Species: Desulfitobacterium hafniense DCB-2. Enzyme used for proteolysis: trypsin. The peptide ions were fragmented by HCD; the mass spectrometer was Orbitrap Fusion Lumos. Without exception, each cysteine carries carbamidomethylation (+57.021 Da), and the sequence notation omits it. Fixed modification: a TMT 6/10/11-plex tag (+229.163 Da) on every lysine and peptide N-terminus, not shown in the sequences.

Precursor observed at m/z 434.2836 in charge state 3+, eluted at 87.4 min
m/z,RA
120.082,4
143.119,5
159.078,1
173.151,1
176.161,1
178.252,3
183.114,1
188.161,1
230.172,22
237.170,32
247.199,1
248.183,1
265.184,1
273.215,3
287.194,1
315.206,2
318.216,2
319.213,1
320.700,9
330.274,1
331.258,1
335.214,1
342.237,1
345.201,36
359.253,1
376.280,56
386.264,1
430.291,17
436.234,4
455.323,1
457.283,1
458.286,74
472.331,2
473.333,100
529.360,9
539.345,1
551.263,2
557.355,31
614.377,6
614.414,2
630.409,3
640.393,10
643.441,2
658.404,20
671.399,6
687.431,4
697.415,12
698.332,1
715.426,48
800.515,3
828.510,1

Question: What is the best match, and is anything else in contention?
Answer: DLVTGLPK [confident]

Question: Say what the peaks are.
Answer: 159.078 (int TG), 230.172 (cleaved tag), 237.170 (y2^2), 345.201 (b1), 359.253 (y1-NH3), 376.280 (y1), 430.291 (a2), 455.323 (y2-H2O), 458.286 (b2), 473.333 (y2), 529.360 (a3), 539.345 (b3-H2O), 557.355 (b3), 630.409 (a4), 640.393 (b4-H2O), 643.441 (y4), 658.404 (b4), 687.431 (a5), 697.415 (b5-H2O), 715.426 (b5), 800.515 (a6), 828.510 (b6)

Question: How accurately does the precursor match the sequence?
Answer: m/z (calc) = 434.2795; error = +9.4 ppm.

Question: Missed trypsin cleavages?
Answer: Count: 0.

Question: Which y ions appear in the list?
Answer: y1, y2 and y4.

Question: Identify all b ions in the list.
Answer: b1, b2, b3, b4, b5 and b6.